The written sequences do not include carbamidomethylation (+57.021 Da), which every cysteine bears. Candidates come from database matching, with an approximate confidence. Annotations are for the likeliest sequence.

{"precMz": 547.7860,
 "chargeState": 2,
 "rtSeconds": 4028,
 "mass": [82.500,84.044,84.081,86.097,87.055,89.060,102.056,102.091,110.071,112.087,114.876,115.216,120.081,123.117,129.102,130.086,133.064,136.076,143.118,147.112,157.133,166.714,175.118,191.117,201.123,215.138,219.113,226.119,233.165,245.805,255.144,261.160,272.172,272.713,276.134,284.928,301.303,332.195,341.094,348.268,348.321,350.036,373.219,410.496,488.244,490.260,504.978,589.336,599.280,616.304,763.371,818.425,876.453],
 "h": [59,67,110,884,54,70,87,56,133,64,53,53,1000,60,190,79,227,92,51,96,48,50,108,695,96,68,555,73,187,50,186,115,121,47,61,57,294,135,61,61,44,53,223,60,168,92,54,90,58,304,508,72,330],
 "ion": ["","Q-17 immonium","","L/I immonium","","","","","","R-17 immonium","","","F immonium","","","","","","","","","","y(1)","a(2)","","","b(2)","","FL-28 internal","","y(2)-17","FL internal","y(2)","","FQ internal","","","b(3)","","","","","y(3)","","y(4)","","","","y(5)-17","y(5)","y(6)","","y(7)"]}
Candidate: AFLFQDTPR
ID confidence: high
Mods: none; Calculated mass: 1093.5556 Da; Share of listed intensity explained: 67%; Source protein: Protein kinase C-binding protein NELL2 (NELL2, Q99435); Location: 57-65; Organism: Homo sapiens; Residues the ladder does not order: A1-F2

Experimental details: Sample species: Homo sapiens. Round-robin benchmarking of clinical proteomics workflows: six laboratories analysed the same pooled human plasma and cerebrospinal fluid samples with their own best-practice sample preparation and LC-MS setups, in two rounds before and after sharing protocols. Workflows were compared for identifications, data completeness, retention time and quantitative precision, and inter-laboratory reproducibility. Enzymatic digestion was performed using trypsin. MS/MS fragmentation: HCD.